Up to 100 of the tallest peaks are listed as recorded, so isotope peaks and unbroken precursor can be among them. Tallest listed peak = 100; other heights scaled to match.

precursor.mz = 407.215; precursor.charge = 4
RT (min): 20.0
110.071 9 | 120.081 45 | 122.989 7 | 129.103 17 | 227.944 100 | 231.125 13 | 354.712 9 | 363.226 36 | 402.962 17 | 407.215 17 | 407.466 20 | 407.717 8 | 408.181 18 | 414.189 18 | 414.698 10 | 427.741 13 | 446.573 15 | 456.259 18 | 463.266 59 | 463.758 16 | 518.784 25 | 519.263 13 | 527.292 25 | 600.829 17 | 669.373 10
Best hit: C[Carbamidomethyl]KHFQAELRPSRP - very high, 99%
PTMs: carbamidomethylation on C1 | Theoretical neutral mass: 1624.8256 Da | Protein: Cytochrome P450 1A (GW7_12191, G5BEE9) | Protein positions: 494-506 | Protein's organism: Heterocephalus glaber | Precursor neutral mass: 1624.831 Da
Labelled peaks:
Imm-H	110.071
Imm-F	120.081
y(6)-17^2+	354.712
y(6)^2+	363.226
precursor-17^4+	402.962
precursor^4+	407.215
precursor^4+ iso1	407.466
precursor^4+ iso2	407.717
y(7)^2+	427.741
y(11)^3+	446.573
y(4)	456.259
y(8)^2+	463.266
y(9)-17^2+	518.784
y(9)^2+	527.292
y(10)^2+	600.829

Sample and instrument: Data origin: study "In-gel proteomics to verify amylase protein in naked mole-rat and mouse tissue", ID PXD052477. Species in the dataset: Mus musculus and Heterocephalus glaber. The sample: extract: in-gel tryptic digest. Digestion: trypsin. MS2 spectra: HCD, acquired on Orbitrap Exploris 480.